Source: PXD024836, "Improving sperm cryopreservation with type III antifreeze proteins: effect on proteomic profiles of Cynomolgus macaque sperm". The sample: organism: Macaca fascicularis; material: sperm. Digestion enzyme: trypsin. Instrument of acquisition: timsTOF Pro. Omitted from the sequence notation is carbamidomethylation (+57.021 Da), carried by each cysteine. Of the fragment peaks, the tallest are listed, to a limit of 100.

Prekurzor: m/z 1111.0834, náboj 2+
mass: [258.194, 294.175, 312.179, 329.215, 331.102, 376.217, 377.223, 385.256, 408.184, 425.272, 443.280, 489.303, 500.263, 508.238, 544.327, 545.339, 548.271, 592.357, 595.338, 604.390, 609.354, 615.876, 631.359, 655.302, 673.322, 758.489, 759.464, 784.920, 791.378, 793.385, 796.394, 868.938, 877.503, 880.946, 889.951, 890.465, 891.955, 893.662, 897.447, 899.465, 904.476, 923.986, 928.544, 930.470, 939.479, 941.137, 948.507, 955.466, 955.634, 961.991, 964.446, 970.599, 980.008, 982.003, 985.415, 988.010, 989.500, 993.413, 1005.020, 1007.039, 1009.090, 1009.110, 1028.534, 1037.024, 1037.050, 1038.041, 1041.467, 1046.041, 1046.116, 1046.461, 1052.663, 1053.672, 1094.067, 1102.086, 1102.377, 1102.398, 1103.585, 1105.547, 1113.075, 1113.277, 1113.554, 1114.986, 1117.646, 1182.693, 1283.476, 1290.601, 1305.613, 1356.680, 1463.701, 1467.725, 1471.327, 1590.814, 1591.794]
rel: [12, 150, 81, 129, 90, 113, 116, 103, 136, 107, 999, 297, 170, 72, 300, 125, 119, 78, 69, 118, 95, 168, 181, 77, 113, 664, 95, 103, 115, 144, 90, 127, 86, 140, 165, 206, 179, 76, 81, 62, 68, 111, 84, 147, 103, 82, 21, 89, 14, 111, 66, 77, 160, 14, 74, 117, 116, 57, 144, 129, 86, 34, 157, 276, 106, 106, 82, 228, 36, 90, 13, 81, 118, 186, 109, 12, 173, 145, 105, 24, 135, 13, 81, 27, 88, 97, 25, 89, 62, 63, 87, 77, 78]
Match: LVYLLRPPVESYCSTPTLL
Reliability: 0.85
Alternative assignments: n/a
Theoretical neutral mass: 2220.1864 Da
Matched intensity: 37%
Residues the ladder does not order: L1-V2, L5-R6, P7-E10, S11-Y12, P16-L19
Fragment ions: y4 at 443.280, y5 at 544.327, y6 at 631.359, y7 at 791.378, y9 at 1041.467, y13 at 1463.701, y17^2+ at 1005.020, b3 at 376.217, b4 at 489.303, b6 at 758.489, b13 at 1590.814, b15^2+ at 889.951, y4-H2O at 425.272, y18-NH3^2+ at 1046.041, b15-H2O^2+ at 880.946, b17-H2O^2+ at 980.008, b18-NH3^2+ at 1037.050, p-H2O^2+ at 1102.086